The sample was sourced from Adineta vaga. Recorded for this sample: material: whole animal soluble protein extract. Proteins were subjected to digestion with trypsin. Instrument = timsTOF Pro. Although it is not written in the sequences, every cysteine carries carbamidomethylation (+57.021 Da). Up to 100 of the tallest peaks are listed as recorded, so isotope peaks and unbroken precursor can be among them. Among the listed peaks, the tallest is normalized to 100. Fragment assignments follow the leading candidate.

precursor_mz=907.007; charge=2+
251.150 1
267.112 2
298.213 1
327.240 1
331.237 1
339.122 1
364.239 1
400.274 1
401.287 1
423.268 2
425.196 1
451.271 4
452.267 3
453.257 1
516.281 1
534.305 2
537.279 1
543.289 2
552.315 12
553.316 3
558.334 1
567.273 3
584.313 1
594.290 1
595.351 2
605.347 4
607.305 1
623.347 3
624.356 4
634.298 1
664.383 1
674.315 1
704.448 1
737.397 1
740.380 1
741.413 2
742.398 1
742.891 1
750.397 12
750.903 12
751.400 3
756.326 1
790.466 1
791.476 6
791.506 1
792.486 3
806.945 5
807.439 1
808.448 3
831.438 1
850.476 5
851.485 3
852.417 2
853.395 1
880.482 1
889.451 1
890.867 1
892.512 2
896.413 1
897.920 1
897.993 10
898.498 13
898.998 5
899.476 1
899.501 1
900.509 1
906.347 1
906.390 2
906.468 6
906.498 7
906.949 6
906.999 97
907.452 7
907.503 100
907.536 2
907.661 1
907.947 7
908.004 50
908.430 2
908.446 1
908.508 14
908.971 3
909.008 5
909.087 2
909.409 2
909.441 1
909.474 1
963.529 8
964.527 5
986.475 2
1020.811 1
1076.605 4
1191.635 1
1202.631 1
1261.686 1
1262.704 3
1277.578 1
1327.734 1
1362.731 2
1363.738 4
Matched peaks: [(401.287, "y3"), (704.448, "y6"), (791.476, "y7"), (963.529, "y9"), (1076.605, "y10"), (1261.686, "y12"), (1362.731, "y13"), (750.397, "y14^2"), (806.945, "y15^2"), (451.271, "b4"), (552.315, "b5"), (623.347, "b6"), (737.397, "b7"), (850.476, "b8"), (534.305, "b5-H2O"), (605.347, "b6-H2O"), (423.268, "a4"), (897.993, "precursor-H2O^2"), (898.498, "precursor-NH3^2"), (906.999, "precursor^2"), (251.150, "int LH"), (553.316, "b5 isotope"), (750.903, "y14^2 isotope"), (751.400, "y14^2 2nd isotope"), (792.486, "y7 isotope"), (851.485, "b8 isotope"), (898.998, "precursor-NH3^2 isotope"), (899.501, "precursor-NH3^2 2nd isotope"), (907.503, "precursor^2 isotope"), (964.527, "y9 isotope")]
Interpretation: SILHTANLGDSGFVIIR
Estimated probability: 99%
Also possible: n/a
Mods: none
Monoisotopic mass: 1811.9894 Da
Precursor neutral mass: 1811.999 Da